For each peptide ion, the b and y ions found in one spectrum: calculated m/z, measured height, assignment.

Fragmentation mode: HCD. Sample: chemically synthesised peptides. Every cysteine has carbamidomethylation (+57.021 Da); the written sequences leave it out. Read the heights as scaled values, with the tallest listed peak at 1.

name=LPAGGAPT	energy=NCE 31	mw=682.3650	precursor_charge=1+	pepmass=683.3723
# mz	Int.	Annotation
211.144	0.188	b2
217.118	0.741	y2
282.181	0.153	b3
288.155	0.082	y3
339.203	0.094	b4
396.224	0.247	b5
467.261	1.000	b6
564.314	0.047	b7
570.288	0.259	y7

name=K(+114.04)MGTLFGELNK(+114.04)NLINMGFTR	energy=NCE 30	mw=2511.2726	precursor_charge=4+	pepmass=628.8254
# mz	Int.	Annotation
175.119	0.060	y1
276.167	0.040	y2
306.152	0.020	y5++
363.174	0.020	y6++
374.186	0.050	b2
423.235	0.080	y3
425.218	0.010	b7++
431.207	0.020	b3
480.257	0.500	y4
489.739	0.030	b8++
532.255	0.060	b4
558.959	0.020	b13+++
611.297	0.230	y5
645.339	0.260	b5
654.348	0.040	y10++
711.370	0.070	y11++
724.372	0.080	b11++
725.340	1.000	y6
767.912	0.070	y12++
781.393	0.240	b12++
792.407	0.130	b6
832.433	0.020	y13++
837.935	0.260	b13++
838.424	0.360	y7
849.429	0.100	b7
860.944	0.030	y14++
894.477	0.030	b14++
934.478	0.030	y15++
951.508	0.060	y8
978.471	0.140	b8
1065.551	0.060	y9
1091.555	0.040	b9
1205.598	0.040	b10

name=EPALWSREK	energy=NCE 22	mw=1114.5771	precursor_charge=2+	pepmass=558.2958
# mz	Int.	Annotation
147.113	0.100	y1
227.103	0.030	b2
276.155	0.050	y2
298.140	0.070	b3
353.188	0.040	y5++
409.730	0.070	y6++
411.224	0.150	b4
432.257	0.070	y3
445.248	0.270	y7++
493.775	1.000	y8++
519.289	0.440	y4
597.303	0.070	b5
705.368	0.600	y5
818.452	0.150	y6
840.436	0.020	b7
889.489	0.150	y7
969.479	0.110	b8

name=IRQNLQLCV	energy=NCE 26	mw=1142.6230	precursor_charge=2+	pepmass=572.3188
# mz	Int.	Annotation
118.086	0.040	y1
270.192	0.020	b2
278.117	0.710	y2
313.193	0.030	b5++
377.222	0.220	b6++
391.201	0.180	y3
398.251	0.010	b3
433.764	0.180	b7++
512.294	0.050	b4
513.779	0.100	b8++
519.260	0.040	y4
625.378	0.220	b5
753.437	0.680	b6
866.521	1.000	b7
1026.551	0.090	b8
1030.546	0.010	y8

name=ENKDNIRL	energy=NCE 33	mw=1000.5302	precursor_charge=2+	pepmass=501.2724
# mz	Int.	Annotation
132.102	0.170	y1
244.093	0.040	b2
288.203	0.190	y2
379.730	0.320	y6++
401.287	0.150	y3
435.725	0.470	b7++
436.751	0.180	y7++
515.330	0.420	y4
630.357	1.000	y5
758.452	0.240	y6
872.495	0.070	y7

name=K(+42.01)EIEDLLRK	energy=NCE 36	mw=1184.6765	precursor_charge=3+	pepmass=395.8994
# mz	Int.	Annotation
147.113	0.130	y1
208.653	0.030	y3++
265.195	0.260	y4++
300.155	0.670	b2
303.214	0.290	y2
322.708	0.040	y5++
387.229	0.030	y6++
413.239	0.300	b3
416.298	1.000	y3
443.771	0.020	y7++
529.382	0.510	y4
542.282	0.050	b4
644.409	0.590	y5
657.309	0.030	b5
773.452	0.670	y6
886.536	0.030	y7